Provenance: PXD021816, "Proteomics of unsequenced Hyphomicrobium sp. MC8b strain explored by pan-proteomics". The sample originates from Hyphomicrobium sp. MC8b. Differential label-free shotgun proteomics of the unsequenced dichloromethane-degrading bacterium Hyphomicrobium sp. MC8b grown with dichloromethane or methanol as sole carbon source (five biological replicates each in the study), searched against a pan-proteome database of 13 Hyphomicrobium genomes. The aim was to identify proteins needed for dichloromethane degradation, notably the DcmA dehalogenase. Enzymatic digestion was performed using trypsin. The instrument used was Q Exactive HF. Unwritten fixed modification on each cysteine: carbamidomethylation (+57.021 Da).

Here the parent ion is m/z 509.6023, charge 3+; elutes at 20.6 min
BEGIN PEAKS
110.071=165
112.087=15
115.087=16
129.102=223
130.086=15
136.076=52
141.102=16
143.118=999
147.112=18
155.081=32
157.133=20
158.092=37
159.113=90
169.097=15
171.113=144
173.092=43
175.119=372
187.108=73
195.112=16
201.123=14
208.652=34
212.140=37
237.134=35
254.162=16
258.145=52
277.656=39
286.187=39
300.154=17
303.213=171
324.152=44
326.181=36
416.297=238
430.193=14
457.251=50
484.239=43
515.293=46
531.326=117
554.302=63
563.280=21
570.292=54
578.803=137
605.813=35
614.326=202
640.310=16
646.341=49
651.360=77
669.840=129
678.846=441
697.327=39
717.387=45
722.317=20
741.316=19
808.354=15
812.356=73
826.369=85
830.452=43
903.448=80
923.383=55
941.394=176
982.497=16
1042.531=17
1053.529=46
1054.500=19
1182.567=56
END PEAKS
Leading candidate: GIEAPRGEADDLKR
Assignment confidence: very strong
Runners-up: none close
Modifications: none
Bonds covered: 9 of 13
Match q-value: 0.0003
Precursor neutral mass: 1525.785 Da
Residues whose order the peaks leave open: G1-I2, P5-R6, G7-E8, A9-D10
Peak identities:
| m/z | ion |
|---|---|
| 175.119 | y1 |
| 303.213 | y2 |
| 416.297 | y3 |
| 208.652 | y3++ |
| 531.326 | y4 |
| 717.387 | y6 |
| 903.448 | y8 |
| 578.803 | y10++ |
| 614.326 | y11++ |
| 678.846 | y12++ |
| 171.113 | b2 |
| 300.154 | b3 |
| 158.092 | y1-NH3 |
| 286.187 | y2-NH3 |
| 1042.531 | y9-NH3 |
| 570.292 | y10-NH3++ |
| 605.813 | y11-NH3++ |
| 669.840 | y12-H2O++ |
| 143.118 | a2 |
| 141.102 | int AP-CO |
| 169.097 | int AP |
| 254.162 | int PR |
| 112.087 | Imm-R-NH3 |